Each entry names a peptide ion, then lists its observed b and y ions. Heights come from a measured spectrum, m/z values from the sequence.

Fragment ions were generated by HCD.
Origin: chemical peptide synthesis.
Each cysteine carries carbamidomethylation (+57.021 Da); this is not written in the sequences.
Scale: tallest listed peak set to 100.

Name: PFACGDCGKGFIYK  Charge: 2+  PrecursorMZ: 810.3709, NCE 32
147.113 35 y1
245.128 100 b2
310.176 67 y2
316.166 49 b3
423.260 15 y3
476.196 13 b4
533.218 8 b5
627.350 26 y5
648.245 20 b6
652.792 32 y11^2
688.310 41 y12^2
761.844 26 y13^2
812.466 10 y7
972.497 31 y8
993.392 9 b9
1144.546 42 y10
1197.482 22 b11
1304.576 50 y11
1310.566 14 b12
1375.613 66 y12
1522.682 9 y13

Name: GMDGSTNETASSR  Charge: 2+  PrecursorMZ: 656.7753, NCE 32
175.119 9 y1
189.069 34 b2
262.151 14 y2
304.096 21 b3
349.183 28 y3
361.118 7 b4
420.220 43 y4
433.204 3 y8^2
448.150 4 b5
521.268 78 y5
628.265 3 y12^2
650.310 47 y6
764.353 81 y7
792.283 3 b8
865.401 89 y8
952.433 42 y9
1009.454 75 y10
1124.481 100 y11

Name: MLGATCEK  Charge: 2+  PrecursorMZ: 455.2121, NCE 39
147.113 69 y1
245.132 23 b2
276.155 47 y2
302.153 5 b3
436.186 98 y3
537.234 57 y4
608.271 20 y5
665.292 100 y6
778.376 23 y7

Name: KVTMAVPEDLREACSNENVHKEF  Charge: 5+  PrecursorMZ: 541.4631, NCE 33
166.086 32 y1
228.171 4 b2
280.645 5 y4^2
295.129 1 y2
329.218 5 b3
330.179 2 y5^2
387.201 7 y6^2
423.224 21 y3
451.722 3 y7^2
460.259 11 b4
508.743 2 y8^2
531.296 100 b5
552.259 3 y9^2
560.283 20 y4
578.274 8 y14^3
616.616 6 y15^3
630.364 19 b6
632.275 2 y10^2
644.305 1 b17^3
659.351 4 y5
659.630 8 y16^3
691.981 43 y17^3
773.394 5 y6
810.365 1 y13^2
866.907 4 y14^2
902.437 2 y7
924.421 5 y15^2
988.942 6 y16^2
1016.480 1 y8
1103.512 1 y9

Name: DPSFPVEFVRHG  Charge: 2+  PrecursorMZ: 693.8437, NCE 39
213.087 20 b2
300.119 42 b3
369.199 8 y3
422.227 2 y7^2
447.187 2 b4
468.268 6 y4
470.754 11 y8^2
615.336 20 y5
636.330 1 y11^2
744.379 25 y6
843.447 17 y7
940.500 100 y8
1087.568 7 y9
1174.589 7 b10
1174.600 7 y10

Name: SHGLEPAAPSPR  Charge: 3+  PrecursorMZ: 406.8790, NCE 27
175.119 3 y1
225.098 6 b2
228.632 40 y4^2
262.627 2 b5^2
264.150 3 y5^2
272.172 9 y2
282.120 4 b3
311.153 27 b6^2
346.672 6 b7^2
348.195 3 y7^2
359.204 13 y3
382.190 4 b8^2
395.204 9 b4
456.257 100 y4
524.246 50 b5
527.294 24 y5
598.331 6 y6
621.299 2 b6
692.336 31 b7
695.383 2 y7
763.373 5 b8